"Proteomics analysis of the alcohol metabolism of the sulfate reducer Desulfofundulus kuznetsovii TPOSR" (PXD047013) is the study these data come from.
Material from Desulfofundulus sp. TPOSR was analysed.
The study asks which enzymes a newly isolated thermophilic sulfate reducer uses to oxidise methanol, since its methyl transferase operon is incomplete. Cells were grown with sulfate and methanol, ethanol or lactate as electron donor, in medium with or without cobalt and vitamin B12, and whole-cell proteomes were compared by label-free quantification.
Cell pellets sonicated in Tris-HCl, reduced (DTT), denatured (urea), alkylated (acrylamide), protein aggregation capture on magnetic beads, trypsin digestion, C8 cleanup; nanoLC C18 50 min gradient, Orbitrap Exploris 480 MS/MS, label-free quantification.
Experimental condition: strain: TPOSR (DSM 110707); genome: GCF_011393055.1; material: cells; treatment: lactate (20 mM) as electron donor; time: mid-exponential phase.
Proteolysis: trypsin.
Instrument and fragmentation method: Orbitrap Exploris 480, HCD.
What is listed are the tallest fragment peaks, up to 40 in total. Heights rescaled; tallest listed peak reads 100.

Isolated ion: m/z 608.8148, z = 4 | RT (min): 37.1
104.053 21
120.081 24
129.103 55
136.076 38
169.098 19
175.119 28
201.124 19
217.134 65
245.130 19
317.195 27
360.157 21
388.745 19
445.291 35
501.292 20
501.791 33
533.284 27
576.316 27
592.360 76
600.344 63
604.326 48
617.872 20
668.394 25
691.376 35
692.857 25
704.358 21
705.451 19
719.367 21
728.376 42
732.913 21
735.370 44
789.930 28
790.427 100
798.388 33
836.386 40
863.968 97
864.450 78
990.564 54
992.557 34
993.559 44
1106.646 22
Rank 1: AGTKAGNKGWDAAVGAIEMANLMR (prob. 90%)
PTMs: none | Chemical formula: C103H170N32O32S2 | Calculated monoisotopic mass: 2431.2100 Da | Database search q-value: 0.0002
Peak annotations: 104.053 (immonium M) | 175.119 (y1) | 533.284 (y4) | 604.326 (y5) | 692.857 (b15^2) | 719.367 (b16-H2O^2) | 728.376 (b16^2) | 735.370 (y6)